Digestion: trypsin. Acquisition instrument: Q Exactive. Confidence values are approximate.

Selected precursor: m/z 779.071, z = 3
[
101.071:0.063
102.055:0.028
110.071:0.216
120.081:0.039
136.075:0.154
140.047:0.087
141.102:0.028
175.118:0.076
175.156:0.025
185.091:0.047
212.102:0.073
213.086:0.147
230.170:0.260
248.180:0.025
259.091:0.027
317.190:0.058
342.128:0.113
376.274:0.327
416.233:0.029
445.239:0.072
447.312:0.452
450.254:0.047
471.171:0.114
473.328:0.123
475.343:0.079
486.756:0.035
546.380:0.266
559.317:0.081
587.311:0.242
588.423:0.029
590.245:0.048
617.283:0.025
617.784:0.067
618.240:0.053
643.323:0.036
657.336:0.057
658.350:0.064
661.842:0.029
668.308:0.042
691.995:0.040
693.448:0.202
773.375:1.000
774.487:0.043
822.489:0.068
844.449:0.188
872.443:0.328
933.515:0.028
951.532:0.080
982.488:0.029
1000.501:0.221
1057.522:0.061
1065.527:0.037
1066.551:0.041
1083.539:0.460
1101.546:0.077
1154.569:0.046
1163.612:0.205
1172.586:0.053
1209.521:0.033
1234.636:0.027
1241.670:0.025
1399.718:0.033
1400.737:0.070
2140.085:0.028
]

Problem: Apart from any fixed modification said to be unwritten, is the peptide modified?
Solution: Yes. Modification(s): a TMT 6/10/11-plex tag on the N-terminus and a TMT 6/10/11-plex tag on K17.

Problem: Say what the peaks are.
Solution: 376.274 = y1; 447.312 = y2; 546.380 = y3; 693.448 = y4; 822.489 = y5; 951.532 = y6; 1066.551 = y7; 1163.612 = y8; 450.254 = b2; 587.311 = b3; 658.350 = b4; 773.375 = b5; 872.443 = b6; 1000.501 = b7; 1101.546 = b8; 1172.586 = b9; 933.515 = y6-H2O; 982.488 = b7-H2O; 1083.539 = b8-H2O; 1154.569 = b9-H2O; 559.317 = a3; 844.449 = a6; 185.091 = internal PD-CO; 213.086 = internal PD; 259.091 = internal EE; 342.128 = internal PDE; 471.171 = internal PDEE; 618.240 = internal PDEEF; 101.071 = Imm-Q; 102.055 = Imm-E; 110.071 = Imm-H; 120.081 = Imm-F; 136.075 = Imm-Y; 230.170 = whole tag

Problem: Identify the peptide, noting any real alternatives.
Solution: [TMT6plex]-GYHADVQTAPDEEFVAK[TMT6plex]
P(correct): 99%